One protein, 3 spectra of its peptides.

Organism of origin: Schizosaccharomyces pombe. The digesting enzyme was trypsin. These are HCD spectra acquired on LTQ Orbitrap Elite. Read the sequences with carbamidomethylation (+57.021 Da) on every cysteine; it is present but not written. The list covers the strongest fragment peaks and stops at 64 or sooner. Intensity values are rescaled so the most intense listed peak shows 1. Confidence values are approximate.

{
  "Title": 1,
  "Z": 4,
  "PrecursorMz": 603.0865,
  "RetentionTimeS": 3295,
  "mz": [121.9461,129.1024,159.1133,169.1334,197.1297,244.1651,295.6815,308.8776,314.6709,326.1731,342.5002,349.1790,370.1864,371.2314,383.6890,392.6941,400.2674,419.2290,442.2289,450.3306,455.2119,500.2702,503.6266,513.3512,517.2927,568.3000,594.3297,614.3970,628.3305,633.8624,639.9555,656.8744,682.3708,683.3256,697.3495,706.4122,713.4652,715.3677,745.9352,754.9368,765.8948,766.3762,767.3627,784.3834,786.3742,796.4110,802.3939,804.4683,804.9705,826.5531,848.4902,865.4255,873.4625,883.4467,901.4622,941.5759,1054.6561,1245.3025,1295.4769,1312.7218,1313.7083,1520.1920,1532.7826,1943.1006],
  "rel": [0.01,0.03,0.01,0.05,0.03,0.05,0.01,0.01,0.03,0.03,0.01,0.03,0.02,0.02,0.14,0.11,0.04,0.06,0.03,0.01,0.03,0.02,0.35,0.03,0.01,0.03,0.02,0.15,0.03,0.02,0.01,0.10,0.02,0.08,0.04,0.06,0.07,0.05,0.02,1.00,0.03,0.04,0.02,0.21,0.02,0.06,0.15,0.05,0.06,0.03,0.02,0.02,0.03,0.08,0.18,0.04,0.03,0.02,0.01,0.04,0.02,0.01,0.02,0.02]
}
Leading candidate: KIEEQSSVPVEELDLVTLRPK - 99%
Marked peaks:
754.9368 → y13++
503.6266 → y13+++
784.3834 → b7-H2O
901.4622 → b8
802.3939 → b7
614.3970 → y5
392.6941 → b7-H2O++
656.8744 → y11++
883.4467 → b8-H2O
683.3256 → internal-PVEELD
713.4652 → y6
804.9705 → y14++ iso1
706.4122 → y12++
169.1334 → internal-VP-CO
804.4683 → y14++
715.3677 → b6
244.1651 → y2
400.2674 → y3
697.3495 → b6-H2O
941.5759 → y8
314.6709 → b5++
197.1297 → internal-VP
349.1790 → b6-H2O++
628.3305 → b5
826.5531 → y7
326.1731 → internal-PVE
455.2119 → internal-PVEE
513.3512 → y4
1054.6561 → y9
129.1024 → y1-H2O
873.4625 → a8
568.3000 → internal-PVEEL
442.2289 → b8-H2O++
371.2314 → b3
500.2702 → b4
745.9352 → y13-H2O++

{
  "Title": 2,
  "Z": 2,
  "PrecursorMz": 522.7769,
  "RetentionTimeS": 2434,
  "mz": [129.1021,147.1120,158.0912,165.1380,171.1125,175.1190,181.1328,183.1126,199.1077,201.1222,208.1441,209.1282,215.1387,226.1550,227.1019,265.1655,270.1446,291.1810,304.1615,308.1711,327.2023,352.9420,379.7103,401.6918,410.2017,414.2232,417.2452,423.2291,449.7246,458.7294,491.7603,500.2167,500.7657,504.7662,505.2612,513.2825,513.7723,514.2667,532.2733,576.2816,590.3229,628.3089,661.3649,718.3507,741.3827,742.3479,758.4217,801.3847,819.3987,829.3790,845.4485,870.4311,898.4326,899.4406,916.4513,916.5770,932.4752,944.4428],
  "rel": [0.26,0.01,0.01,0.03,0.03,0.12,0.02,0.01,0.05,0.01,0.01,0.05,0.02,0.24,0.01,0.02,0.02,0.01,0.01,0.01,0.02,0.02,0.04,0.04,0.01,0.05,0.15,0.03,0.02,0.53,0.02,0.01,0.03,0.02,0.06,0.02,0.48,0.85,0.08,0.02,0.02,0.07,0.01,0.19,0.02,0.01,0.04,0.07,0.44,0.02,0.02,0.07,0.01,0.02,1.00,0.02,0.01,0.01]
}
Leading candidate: KPTWDLER - 99%
Marked peaks:
916.4513 → y7
514.2667 → precursor-NH3++
458.7294 → y7++
513.7723 → precursor-H2O++
819.3987 → y6
226.1550 → b2
718.3507 → y5
417.2452 → y3
175.1190 → y1
532.2733 → y4
801.3847 → y6-H2O
628.3089 → b5
870.4311 → b7
199.1077 → internal-PT
209.1282 → b2-NH3
401.6918 → y6-NH3++
171.1125 → internal-PT-CO
449.7246 → y7-H2O++
327.2023 → b3
513.2825 → b4
158.0912 → y1-NH3
410.2017 → y6++
208.1441 → b2-H2O
304.1615 → y2
898.4326 → y7-H2O
500.2167 → internal-PTWD

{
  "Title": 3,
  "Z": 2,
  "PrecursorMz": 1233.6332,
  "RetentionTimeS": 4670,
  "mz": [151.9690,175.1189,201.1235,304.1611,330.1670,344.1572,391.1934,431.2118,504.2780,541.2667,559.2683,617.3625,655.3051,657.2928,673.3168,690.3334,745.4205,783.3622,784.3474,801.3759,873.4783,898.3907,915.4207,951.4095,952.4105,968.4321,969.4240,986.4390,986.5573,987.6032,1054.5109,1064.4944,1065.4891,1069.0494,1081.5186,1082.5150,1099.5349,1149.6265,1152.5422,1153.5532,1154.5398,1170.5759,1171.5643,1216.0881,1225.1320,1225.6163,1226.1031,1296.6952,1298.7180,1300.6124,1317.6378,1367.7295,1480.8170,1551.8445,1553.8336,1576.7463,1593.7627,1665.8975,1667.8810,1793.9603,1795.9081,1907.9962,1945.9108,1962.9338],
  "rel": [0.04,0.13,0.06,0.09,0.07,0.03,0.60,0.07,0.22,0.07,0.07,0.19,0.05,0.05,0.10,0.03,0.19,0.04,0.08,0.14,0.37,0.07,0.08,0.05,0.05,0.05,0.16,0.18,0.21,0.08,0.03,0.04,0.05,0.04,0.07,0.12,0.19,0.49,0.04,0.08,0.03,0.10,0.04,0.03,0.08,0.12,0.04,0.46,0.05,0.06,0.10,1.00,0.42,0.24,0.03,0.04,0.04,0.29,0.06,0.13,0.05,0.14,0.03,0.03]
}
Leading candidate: SLETQNQNAIAFYIQQLISER - 99%
Marked peaks:
1367.7295 → y11
391.1934 → y3
1149.6265 → y9
1296.6952 → y10
1480.8170 → y12
873.4783 → y7
1665.8975 → y14
1551.8445 → y13
504.2780 → y4
986.5573 → y8
745.4205 → y6
1099.5349 → b10
617.3625 → y5
969.4240 → b9-NH3
1907.9962 → y16
801.3759 → b7
1793.9603 → y15
175.1189 → y1
1082.5150 → b10-NH3
673.3168 → b6
1317.6378 → b12
1170.5759 → b11
304.1611 → y2
1153.5532 → b11-NH3
784.3474 → b7-NH3
915.4207 → b8
1225.1320 → precursor-NH3++
431.2118 → b4
898.3907 → b8-NH3
541.2667 → b5-H2O
559.2683 → b5
330.1670 → b3
1081.5186 → b10-H2O
201.1235 → b2
1300.6124 → b12-NH3
655.3051 → b6-H2O
783.3622 → b7-H2O
1069.0494 → y18++
344.1572 → internal-TQN

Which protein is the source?
Pre-mRNA-splicing factor cwf18 (cwf18, Q9UU80).

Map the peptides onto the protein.
KIEEQSSVPVEELDLVTLRPK (79-99), KPTWDLER (100-107), SLETQNQNAIAFYIQQLISER (115-135).

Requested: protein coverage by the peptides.
The protein has 142 residues and they cover 50 of them (35%).